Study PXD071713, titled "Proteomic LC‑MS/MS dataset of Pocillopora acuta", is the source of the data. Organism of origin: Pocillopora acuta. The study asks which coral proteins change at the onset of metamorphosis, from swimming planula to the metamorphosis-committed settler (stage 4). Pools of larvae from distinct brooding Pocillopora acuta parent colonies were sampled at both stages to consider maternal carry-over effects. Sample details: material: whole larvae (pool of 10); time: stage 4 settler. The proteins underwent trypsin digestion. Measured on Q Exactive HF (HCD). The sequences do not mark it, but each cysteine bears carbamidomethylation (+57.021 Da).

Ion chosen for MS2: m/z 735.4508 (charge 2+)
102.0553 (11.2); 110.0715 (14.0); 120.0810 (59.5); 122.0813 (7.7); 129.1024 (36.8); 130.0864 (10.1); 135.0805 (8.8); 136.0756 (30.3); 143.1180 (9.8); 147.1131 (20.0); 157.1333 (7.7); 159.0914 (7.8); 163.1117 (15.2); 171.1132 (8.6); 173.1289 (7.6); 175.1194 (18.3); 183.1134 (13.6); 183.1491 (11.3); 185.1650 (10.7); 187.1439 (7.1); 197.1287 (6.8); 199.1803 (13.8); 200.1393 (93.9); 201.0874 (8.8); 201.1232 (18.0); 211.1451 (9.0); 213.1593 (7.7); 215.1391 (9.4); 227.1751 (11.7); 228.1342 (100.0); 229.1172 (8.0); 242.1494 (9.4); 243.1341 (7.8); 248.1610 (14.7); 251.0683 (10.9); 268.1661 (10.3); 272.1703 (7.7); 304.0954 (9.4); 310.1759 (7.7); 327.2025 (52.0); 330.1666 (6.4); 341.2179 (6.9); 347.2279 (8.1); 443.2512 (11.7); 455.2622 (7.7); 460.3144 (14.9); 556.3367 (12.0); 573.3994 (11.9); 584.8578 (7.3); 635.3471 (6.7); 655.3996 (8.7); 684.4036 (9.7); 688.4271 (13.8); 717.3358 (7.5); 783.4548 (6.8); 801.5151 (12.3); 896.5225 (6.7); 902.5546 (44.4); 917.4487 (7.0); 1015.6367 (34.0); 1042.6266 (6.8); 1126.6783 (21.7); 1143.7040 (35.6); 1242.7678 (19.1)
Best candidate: NLVQITLDILVTK
Confidence: 0.99
PTMs: none; Chemical formula: C67H120N16O20; Theoretical neutral mass: 1468.8865 Da; Precursor error: +0.4 ppm; Share of listed intensity explained: 67%; Bond coverage: 11 of 12; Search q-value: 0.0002; Observed mass: 1468.887 Da
Annotation: 129.1024 y1-H2O | 130.0864 y1-NH3 | 147.1131 y1 | 173.1289 int. VT-CO | 183.1134 int. VT-H2O | 185.1650 int. LV-CO | 187.1439 int. IT-CO | 197.1287 int. IT-H2O | 199.1803 int. IL-CO | 200.1393 a2 | 201.1232 int. VT | 213.1593 int. LV | 215.1391 int. IT | 227.1751 int. IL | 228.1342 b2 | 229.1172 int. LD | 242.1494 int. QI | 248.1610 y2 | 310.1759 b3-NH3 | 327.2025 b3 | 330.1666 int. TLD | 341.2179 int. LVQ | 347.2279 y3 | 443.2512 int. ITLD | 455.2622 b4 | 460.3144 y4 | 573.3994 y5 | 688.4271 y6 | 801.5151 y7 | 902.5546 y8 | 1015.6367 y9 | 1126.6783 y10-NH3 | 1143.7040 y10 | 1242.7678 y11